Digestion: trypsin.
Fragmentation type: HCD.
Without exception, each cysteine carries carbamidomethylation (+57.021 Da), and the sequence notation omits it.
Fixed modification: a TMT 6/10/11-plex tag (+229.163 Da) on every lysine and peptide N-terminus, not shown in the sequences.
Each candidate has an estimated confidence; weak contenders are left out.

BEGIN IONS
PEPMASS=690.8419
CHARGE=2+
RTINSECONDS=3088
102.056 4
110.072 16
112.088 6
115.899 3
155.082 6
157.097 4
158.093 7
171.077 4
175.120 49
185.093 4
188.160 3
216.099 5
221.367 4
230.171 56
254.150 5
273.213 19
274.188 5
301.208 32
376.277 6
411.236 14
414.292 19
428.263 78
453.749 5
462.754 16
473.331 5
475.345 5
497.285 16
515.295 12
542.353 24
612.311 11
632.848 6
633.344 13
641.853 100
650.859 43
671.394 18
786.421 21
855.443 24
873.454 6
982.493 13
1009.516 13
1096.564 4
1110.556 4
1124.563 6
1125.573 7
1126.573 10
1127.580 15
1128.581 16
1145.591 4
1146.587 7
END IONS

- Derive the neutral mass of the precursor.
  1379.669 Da [(m/z − 1.00728) × 2].

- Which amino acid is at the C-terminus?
  It is arginine (R).

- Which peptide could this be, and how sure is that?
  * ALQEDS[+79.9663]PGVR: 99%

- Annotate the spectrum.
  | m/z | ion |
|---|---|
| 102.056 | E immonium |
| 112.088 | R-NH3 immonium |
| 155.082 | int PG |
| 157.097 | int GV |
| 158.093 | y1-NH3 |
| 175.120 | y1 |
| 230.171 | cleaved tag |
| 254.150 | int PGV |
| 273.213 | a1 |
| 274.188 | y2 |
| 301.208 | b1 |
| 411.236 | y4-NH3 |
| 414.292 | b2 |
| 428.263 | y4 |
| 497.285 | y5-H3PO4 |
| 542.353 | b3 |
| 612.311 | y6-H3PO4 |
| 641.853 | precursor-H3PO4++ |
| 671.394 | b4 |
| 786.421 | b5 |
| 855.443 | b6-H3PO4 |
| 982.493 | y9-H3PO4 |
| 1009.516 | b8-H3PO4 |